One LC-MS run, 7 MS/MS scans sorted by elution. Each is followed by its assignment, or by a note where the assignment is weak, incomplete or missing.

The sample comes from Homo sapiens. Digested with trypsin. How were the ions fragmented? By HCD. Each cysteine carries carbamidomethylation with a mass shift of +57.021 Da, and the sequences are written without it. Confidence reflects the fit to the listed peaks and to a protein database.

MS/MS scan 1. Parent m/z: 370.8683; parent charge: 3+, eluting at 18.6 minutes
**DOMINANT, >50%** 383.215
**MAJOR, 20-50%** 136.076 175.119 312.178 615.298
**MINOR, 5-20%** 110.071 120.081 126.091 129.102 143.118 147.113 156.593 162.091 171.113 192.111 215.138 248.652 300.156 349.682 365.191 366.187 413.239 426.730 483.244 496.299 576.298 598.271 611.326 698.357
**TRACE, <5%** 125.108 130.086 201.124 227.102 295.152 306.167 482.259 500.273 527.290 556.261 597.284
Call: (ac)-KELSDIAHR
Confidence in the match: 99%
PTMs: acetylation on the N-terminus
Identified fragments: 110.07: immonium H, 143.12: a1+, 156.59: y2++, 171.11: b1+, 175.12: y1+, 192.11: y3++, 201.12: LS internal, 248.65: y4++, 295.15: y2-NH3+, 300.16: b2+, 306.17: y5++, 312.18: y2+, 349.68: y6++, 365.19: precursor-NH3+++, 366.19: y3-NH3+, 383.22: y3+, 413.24: b3+, 482.26: b4-H2O+, 483.24: b4-NH3+, 496.30: y4+, 500.27: b4+, 597.28: b5-H2O+, 598.27: b5-NH3+, 611.33: y5+, 615.30: b5+, 698.36: y6+

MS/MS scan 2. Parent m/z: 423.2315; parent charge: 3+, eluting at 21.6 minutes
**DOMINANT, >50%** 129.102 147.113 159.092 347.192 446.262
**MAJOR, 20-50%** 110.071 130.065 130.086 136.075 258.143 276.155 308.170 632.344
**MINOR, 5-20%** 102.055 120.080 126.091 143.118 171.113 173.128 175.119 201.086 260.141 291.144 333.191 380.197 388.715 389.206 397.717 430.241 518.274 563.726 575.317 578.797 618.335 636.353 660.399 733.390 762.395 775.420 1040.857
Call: (ac)-KHINTWVAEK
Confidence in the match: 99%
PTMs: acetylation on the N-terminus
Identified fragments: 102.06: immonium E, 110.07: immonium H, 129.10: y1-H2O+, 130.09: y1-NH3+, 143.12: a1+, 147.11: y1+, 159.09: immonium W, 171.11: b1+, 201.09: AE internal, 258.14: y2-H2O+, 276.16: y2+, 291.14: b2-NH3+, 308.17: b2+, 347.19: y3+, 446.26: y4+, 518.27: b4-NH3+, 618.34: b5-H2O+, 632.34: y5+, 636.35: b5+, 733.39: y6+

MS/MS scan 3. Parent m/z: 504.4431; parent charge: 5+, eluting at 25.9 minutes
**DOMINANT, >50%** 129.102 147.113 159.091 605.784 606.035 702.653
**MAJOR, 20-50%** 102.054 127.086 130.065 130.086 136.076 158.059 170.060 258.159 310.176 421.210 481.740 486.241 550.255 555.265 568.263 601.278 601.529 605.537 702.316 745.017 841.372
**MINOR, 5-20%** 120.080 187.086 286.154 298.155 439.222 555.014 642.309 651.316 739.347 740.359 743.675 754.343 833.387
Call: VWKDYDRDKDDKISWEEYK
Confidence in the match: 90%
PTMs: none
Identified fragments: 102.05: immonium E, 129.10: y1-H2O+, 130.09: y1-NH3+, 136.08: immonium Y, 147.11: y1+, 159.09: immonium W, 258.16: a2+, 286.15: b2+, 310.18: y2+, 421.21: y3-H2O+, 439.22: y3+, 550.26: y4-H2O+, 568.26: y4+, 702.32: y16+++, 702.65: y16+++ iso1, 745.02: y17+++, 754.34: y5+, 841.37: y6+

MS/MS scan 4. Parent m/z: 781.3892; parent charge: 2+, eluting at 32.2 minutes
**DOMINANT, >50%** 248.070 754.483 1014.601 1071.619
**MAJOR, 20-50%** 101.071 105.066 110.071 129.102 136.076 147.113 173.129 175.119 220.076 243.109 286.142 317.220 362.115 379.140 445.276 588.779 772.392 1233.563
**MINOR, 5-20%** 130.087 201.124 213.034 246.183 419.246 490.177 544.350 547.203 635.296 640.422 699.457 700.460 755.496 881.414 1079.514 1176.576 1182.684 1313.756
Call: SCNQGPYPLVQAVK via the M+1 peak
Confidence in the match: 70%
Also possible: SCNQ(deam)GPYPLVQAVK (15%)
Identified fragments (top candidate): 101.07: immonium Q, 129.10: y1-H2O+, 130.09: y1-NH3+, 136.08: immonium Y, 147.11: y1+, 220.08: a2+, 243.11: NQ internal, 246.18: y2+, 248.07: b2+, 317.22: y3+, 362.12: b3+, 445.28: y4+, 490.18: b4+, 544.35: y5+, 547.20: b5+, 754.48: y7+, 772.39: precursor-NH3++, 1014.60: y9+, 1071.62: y10+

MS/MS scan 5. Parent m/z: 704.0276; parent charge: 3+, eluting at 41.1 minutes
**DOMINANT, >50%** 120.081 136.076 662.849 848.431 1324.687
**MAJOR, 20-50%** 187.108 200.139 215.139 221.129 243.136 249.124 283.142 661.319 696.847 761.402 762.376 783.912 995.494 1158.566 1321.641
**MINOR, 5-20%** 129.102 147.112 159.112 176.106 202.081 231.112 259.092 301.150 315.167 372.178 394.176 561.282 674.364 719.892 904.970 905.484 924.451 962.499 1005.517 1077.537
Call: VSNLEELPLNEYREYIK via the M+1 peak
Confidence in the match: 60%
Also possible: VSN(deam)LEELPLNEYREYIK (30%)
Identified fragments (top candidate): 129.10: y1-H2O+, 136.08: immonium Y, 147.11: y1+, 159.11: a2+, 187.11: b2+, 202.08: SN internal, 215.14: LE-CO internal, 243.14: LE internal, 259.09: EE internal, 283.14: b3-H2O+, 301.15: b3+, 315.17: SNL internal, 372.18: LEE internal, 662.85: y10++, 783.91: y12++, 848.43: y13++, 904.97: y14++, 1005.52: y16++, 1324.69: y10+

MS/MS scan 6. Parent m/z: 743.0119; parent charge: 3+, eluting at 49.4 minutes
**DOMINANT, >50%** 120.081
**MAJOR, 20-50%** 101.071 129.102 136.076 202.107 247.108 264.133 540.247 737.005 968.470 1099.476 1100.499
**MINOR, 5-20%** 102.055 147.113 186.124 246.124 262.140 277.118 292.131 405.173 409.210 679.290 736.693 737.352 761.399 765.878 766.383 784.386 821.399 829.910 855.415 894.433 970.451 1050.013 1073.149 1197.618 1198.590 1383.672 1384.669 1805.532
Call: QYFEQFGKVEDAMLMFDK via the M+1 peak
Confidence in the match: 90%
PTMs: none
Identified fragments: 101.07: a1+, 102.06: immonium E, 120.08: immonium F, 129.10: y1-H2O+, 136.08: immonium Y, 147.11: y1+, 186.12: GK internal, 262.14: y2+, 264.13: a2+, 277.12: FE internal, 292.13: b2+, 409.21: y3+, 540.25: y4+, 679.29: b5-NH3+, 736.69: precursor-H2O+++, 737.01: precursor-NH3+++, 765.88: y13++, 766.38: y13++ iso1, 784.39: y6+, 821.40: y14-NH3++, 829.91: y14++, 855.42: y7+, 894.43: y15++, 970.45: y8+, 1099.48: y9+, 1383.67: y12+, 1384.67: y12+ iso1

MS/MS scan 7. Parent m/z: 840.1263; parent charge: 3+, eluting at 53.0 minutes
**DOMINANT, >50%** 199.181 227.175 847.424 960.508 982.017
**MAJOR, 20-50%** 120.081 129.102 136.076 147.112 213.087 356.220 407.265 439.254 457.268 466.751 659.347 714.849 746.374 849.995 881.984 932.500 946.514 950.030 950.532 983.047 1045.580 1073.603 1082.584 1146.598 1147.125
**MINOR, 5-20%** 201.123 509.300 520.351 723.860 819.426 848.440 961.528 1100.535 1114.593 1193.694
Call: IIETVAEGGGELGVHM(ox)YLLIFLK
Confidence in the match: 90%
PTMs: oxidation on M16
Identified fragments: 120.08: immonium F, 129.10: y1-H2O+, 136.08: immonium Y, 147.11: y1+, 199.18: a2+, 201.12: TV internal, 227.18: b2+, 356.22: b3+, 407.27: y3+, 439.25: b4-H2O+, 457.27: b4+, 520.35: y4+, 881.98: y16++, 946.51: y17++, 950.03: y18-CH4SO++, 950.53: y18-CH4SO++ iso1, 982.02: y18++, 1146.60: y21++, 1193.69: y9+